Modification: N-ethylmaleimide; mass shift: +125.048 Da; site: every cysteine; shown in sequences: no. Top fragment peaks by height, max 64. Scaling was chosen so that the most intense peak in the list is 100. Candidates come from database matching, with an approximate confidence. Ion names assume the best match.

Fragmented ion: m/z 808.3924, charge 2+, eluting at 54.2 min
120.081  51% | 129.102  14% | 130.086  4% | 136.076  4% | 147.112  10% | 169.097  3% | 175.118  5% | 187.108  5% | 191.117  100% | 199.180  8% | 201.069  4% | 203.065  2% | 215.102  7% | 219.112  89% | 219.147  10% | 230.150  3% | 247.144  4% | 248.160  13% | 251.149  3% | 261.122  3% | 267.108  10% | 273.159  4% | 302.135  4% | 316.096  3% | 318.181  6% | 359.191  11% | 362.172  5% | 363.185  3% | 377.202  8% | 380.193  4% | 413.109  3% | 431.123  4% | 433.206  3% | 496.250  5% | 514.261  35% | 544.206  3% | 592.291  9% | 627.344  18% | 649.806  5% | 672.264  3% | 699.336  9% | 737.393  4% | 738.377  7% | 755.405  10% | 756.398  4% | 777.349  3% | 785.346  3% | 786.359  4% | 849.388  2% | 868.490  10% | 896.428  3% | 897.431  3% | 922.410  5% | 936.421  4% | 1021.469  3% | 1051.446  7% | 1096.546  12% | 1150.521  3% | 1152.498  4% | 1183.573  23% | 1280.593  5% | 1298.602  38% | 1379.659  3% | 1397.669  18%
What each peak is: 147.112 [y1 +K] | 248.160 [y2 +T] | 377.202 [y3 +E] | 514.261 [y4 +H] | 627.344 [y5 +L] | 755.405 [y6 +Q] | 868.490 [y7 +L] | 1096.546 [y8 +C] | 1183.573 [y9 +S] | 592.291 [y9^2+] | 1298.602 [y10 +D] | 649.806 [y10^2+] | 1397.669 [y11 +V] | 699.336 [y11^2+] | 219.112 [b2 +AF] | 318.181 [b3 +V] | 433.206 [b4 +D] | 129.102 [y1-H2O] | 130.086 [y1-NH3] | 230.150 [y2-H2O] | 359.191 [y3-H2O] | 496.250 [y4-H2O] | 737.393 [y6-H2O] | 738.377 [y6-NH3] | 1280.593 [y10-H2O] | 1379.659 [y11-H2O] | 191.117 [a2] | 187.108 [VD-CO internal] | 203.065 [DS internal] | 215.102 [VD internal] | 219.147 [FV-CO internal] | 247.144 [FV internal] | 251.149 [LH internal] | 267.108 [HE internal] | 302.135 [VDS internal] | 316.096 [SC internal] | 362.172 [FVD internal] | 380.193 [LHE internal] | 413.109 [DSC-H2O internal] | 431.123 [DSC internal] | 544.206 [DSCL internal] | 120.081 [immonium F]
Putative peptide: AFVDSCLQLHETK (prob. 99%)
Mods: only the fixed ones
Elemental formula: C71H110N18O23S
Theoretical neutral mass: 1614.7712 Da
Error: -0.6 ppm
Intensity explained: 88%
Bond coverage: 11 of 12
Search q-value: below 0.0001
Source protein: Long-chain specific acyl-CoA dehydrogenase, mitochondrial (Acadl, P15650)

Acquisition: Sample from Rattus norvegicus. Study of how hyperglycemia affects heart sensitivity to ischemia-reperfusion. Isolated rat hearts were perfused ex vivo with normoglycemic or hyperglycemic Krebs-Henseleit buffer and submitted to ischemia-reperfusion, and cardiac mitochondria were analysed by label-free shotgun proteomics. Recorded for this sample: material: cardiac mitochondria; treatment: ex vivo ischemia-reperfusion; medium: hyperglycemic Krebs-Henseleit buffer. The proteins had been digested by trypsin. Data were collected on Q Exactive HF.